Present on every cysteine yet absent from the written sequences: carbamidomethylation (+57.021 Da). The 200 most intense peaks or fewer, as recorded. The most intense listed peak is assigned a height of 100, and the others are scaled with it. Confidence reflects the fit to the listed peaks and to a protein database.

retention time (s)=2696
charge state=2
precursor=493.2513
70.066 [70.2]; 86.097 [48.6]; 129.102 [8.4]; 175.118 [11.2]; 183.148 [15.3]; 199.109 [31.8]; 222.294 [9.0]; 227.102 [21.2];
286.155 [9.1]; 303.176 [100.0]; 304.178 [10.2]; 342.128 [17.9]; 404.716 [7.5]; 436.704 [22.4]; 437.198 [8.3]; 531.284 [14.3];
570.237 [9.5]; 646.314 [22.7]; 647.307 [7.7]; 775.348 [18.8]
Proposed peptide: LPEDIDQR
Probability correct: 0.99
Calculated mass: 984.4876 Da; Precursor error: +0.4 ppm; Share of listed intensity explained: 93%; Cleavages seen: 6 of 7; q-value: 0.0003; Protein's organism: Streptococcus pneumoniae; Neutral mass: 984.488 Da; Stretches of unproven order: I5-D6
Assigned peaks:
  303.18 y2+
  70.07 P immonium
  86.10 L/I immonium
  199.11 int. PE-CO
  646.31 y5+
  436.70 y7++
  227.10 int. PE
  775.35 y6+
  342.13 int. PED
  183.15 a2+
  531.28 y4+
  175.12 y1+
  304.18 y2+ 13C
  570.24 int. PEDID
  286.16 y2-NH3+
  437.20 b4-H2O+

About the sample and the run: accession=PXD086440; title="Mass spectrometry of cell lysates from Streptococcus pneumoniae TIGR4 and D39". Organisms in this study: Streptococcus pneumoniae TIGR4 and Streptococcus pneumoniae D39. The digest was prepared with trypsin. Measurements were performed with Q Exactive HF as the instrument.